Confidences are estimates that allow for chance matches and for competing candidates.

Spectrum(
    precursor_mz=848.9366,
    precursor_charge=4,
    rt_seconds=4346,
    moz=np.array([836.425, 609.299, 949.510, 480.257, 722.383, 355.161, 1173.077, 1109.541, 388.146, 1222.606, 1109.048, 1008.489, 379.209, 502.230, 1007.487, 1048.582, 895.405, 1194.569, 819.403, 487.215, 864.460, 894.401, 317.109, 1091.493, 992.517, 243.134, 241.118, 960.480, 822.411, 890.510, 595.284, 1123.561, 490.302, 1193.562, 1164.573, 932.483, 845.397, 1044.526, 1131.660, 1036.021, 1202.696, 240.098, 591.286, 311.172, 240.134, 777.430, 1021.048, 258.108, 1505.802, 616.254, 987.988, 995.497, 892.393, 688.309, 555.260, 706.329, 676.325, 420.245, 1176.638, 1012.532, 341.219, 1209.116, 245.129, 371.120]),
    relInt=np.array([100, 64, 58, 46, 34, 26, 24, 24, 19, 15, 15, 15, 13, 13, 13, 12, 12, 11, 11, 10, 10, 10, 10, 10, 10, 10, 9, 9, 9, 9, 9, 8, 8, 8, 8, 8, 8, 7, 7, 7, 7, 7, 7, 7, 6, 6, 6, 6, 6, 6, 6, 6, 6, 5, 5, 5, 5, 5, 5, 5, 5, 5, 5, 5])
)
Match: NSDAVEKTYTIMGLVQHSLEQVINIETGFR [99%]
PTMs: none
Molecular formula: C148H238N40O49S
Monoisotopic mass: 3391.7082 Da
Share of listed intensity explained: 67%
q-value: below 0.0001
Organism: Aliivibrio salmonicida
Neutral mass: 3391.717 Da
Order not shown by the fragments: N1-D3, K7-T8, Y9-T10, M12-H17, G28-R30
Interpreted peaks: y7 = 836.425; y5 = 609.299; y8 = 949.510; y4 = 480.257; y6 = 722.383; b21(2+) = 1173.077; b20(2+)+i = 1109.541; b4 = 388.146; b11 = 1222.606; b20(2+) = 1109.048; y3 = 379.209; y9 = 1048.582; y7-NH3 = 819.403; b5 = 487.215; b3 = 317.109; b10-H2O = 1091.493; internal LE = 243.134; b21-NH3(2+) = 1164.573; y8-NH3 = 932.483; b8 = 845.397; b19(2+) = 1044.526; b19-NH3(2+) = 1036.021; internal EQ-H2O = 240.098; y5-H2O = 591.286; internal EQ = 258.108; y13 = 1505.802; b6 = 616.254; b18(2+) = 987.988; b10(2+) = 555.260; y10 = 1176.638; internal LVQ = 341.219; b4-NH3 = 371.120

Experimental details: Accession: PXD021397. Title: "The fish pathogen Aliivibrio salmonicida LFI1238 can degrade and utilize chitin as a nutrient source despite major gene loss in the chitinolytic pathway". The sample under study is from Aliivibrio salmonicida LFI1238. The sample was digested using trypsin. For these measurements the instrument was Q Exactive and fragmentation was done by HCD.